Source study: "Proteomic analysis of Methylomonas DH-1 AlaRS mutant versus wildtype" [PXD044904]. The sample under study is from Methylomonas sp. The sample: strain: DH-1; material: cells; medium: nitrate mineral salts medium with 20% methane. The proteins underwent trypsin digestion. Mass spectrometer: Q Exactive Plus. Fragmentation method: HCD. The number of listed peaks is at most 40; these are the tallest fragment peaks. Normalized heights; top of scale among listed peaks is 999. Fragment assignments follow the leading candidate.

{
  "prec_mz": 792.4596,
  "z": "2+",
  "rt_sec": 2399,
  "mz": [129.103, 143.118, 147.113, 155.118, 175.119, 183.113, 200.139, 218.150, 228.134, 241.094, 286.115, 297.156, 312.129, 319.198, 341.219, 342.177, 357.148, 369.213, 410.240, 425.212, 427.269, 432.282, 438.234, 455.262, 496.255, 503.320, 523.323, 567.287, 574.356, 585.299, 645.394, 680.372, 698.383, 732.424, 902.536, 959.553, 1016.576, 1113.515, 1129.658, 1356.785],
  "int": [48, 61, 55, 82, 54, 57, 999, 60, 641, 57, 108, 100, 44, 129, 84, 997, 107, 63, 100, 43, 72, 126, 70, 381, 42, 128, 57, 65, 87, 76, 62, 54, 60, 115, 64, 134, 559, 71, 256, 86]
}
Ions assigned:
147.113  y1
218.150  y2
319.198  y3
432.282  y4
503.320  y5
574.356  y6
645.394  y7
732.424  y8
902.536  y10
959.553  y11
1016.576  y12
1129.658  y13
1356.785  y15
228.134  b2
342.177  b3
455.262  b4
129.103  y1-H2O
438.234  b4-NH3
200.139  a2
427.269  a4
341.219  internal INL
Best match: [Carbamidomethyl]-GINLLGGGLSAAALTAK - 70%
Observed mass: 1582.905 Da